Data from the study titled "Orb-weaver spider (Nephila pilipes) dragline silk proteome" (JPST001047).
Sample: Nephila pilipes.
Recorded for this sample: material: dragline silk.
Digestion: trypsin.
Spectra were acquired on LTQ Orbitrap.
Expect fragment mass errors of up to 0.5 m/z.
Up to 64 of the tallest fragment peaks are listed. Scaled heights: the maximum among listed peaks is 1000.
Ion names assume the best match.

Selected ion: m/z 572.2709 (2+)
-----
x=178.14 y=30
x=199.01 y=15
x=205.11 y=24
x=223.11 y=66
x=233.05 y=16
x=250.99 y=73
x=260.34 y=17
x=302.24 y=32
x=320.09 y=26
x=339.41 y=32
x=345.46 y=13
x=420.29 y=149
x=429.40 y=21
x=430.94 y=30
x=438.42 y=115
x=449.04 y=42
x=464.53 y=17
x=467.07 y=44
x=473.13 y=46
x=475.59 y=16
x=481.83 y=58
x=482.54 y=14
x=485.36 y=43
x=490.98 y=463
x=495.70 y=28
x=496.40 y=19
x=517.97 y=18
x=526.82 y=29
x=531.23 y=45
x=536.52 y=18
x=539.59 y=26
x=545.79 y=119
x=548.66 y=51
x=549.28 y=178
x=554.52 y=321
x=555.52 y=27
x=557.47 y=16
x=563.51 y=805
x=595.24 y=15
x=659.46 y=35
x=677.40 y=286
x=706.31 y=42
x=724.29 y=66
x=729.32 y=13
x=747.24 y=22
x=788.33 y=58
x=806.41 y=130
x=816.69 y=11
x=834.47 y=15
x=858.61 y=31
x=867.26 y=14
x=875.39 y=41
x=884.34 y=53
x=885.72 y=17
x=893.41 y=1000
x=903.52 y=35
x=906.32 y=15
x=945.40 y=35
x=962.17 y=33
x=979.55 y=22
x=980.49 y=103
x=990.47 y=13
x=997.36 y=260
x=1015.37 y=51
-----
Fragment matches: 420.29 = y3, 549.28 = y4, 677.40 = y5, 806.41 = y6, 893.41 = y7, 980.49 = y8, 490.98 = y8++, 250.99 = b2, 467.07 = b4, 595.24 = b5, 724.29 = b6, 884.34 = b7, 997.36 = b8, 531.23 = y4-H2O, 788.33 = y6-H2O, 875.39 = y7-H2O, 438.42 = y7-H2O++, 320.09 = b3-H2O, 706.31 = b6-H2O, 979.55 = b8-H2O, 223.11 = a2, 563.51 = precursor-H2O++
Proposed sequence: YSSEKEC[Carbamidomethyl]LK (confidence 0.99)
Mods: carbamidomethylation on C7
Monoisotopic mass: 1142.5278 Da
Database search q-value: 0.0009
Protein: Kunitz-type serine protease inhibitor A (NCL1_58485, A0A8X6TP97)